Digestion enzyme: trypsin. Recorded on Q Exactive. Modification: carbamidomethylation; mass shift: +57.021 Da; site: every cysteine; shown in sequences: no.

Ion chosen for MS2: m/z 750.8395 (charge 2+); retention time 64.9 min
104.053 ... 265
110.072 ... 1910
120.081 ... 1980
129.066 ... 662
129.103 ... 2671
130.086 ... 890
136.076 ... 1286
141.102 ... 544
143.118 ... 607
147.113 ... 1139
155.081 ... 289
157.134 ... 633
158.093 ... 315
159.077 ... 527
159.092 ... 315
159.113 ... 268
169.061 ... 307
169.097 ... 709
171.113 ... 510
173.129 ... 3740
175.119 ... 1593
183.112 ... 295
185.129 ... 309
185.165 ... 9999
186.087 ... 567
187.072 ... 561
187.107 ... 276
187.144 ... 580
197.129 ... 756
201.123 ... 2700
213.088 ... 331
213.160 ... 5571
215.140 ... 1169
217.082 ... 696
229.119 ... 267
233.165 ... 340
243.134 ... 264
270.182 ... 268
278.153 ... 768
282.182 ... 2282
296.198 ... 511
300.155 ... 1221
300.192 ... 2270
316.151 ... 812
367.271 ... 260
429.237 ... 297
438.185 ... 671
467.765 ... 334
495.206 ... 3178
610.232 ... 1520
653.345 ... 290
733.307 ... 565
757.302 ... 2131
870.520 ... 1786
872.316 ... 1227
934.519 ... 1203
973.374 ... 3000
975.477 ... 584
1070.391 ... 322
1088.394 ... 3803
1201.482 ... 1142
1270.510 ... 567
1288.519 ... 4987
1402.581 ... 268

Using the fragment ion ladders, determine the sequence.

The precursor sits at m/z 750.8395 with charge 2+, so the neutral mass is 1499.664 Da.

From the C-terminus, the y series, with water plus one proton (19.018) as its origin:
y1 147.113: +128.095 = K
y2 278.153: +131.040 = M
y3 438.185: +160.032 = C(+57.02)
y4 495.206: +57.021 = G
y5 610.232: +115.026 = D
y6 757.302: +147.070 = F
y8 973.374: +216.072 = a gap, perhaps D + T, or E + S
y9 1088.394: +115.020 = D
y10 1201.482: +113.088 = L/I
y11 1288.519: +87.037 = S
Final y -> MH+: 212.15 = a gap, perhaps L/I + V

Take a proton (1.007) as the start and read the b series from the N-terminus:
b2 213.160: +212.153 = a gap, perhaps L/I + V
b3 300.192: +87.032 = S

From these steps alone: [212.153 Da]SLD[216.072 Da]FDGCMK. L = Leu or Ile.

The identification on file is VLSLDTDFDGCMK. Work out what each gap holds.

VL weighs 212.152, for the gap of 212.153.
TD weighs 216.075, for the gap of 216.072.
Calculated mass 1499.664 Da; observed 1499.664 Da.

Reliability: 99%
Matched peaks:
a2: 185.165
b2: 213.160
y11: 1288.519
y9: 1088.394
internal LS-CO: 173.129
y4: 495.206
y8: 973.374
internal LS: 201.123
y1-H2O: 129.103
b3-H2O: 282.182
b3: 300.192
y6: 757.302
Imm-F: 120.081
y5: 610.232
y10: 1201.482
y1: 147.113
y1-NH3: 130.086
internal SLD: 316.151
y2: 278.153
internal DT: 217.082
y3: 438.185
y11-H2O: 1270.510
y9-H2O: 1070.391
internal LSLD: 429.237
internal LS-H2O: 183.112
internal LD: 229.119
Imm-M: 104.053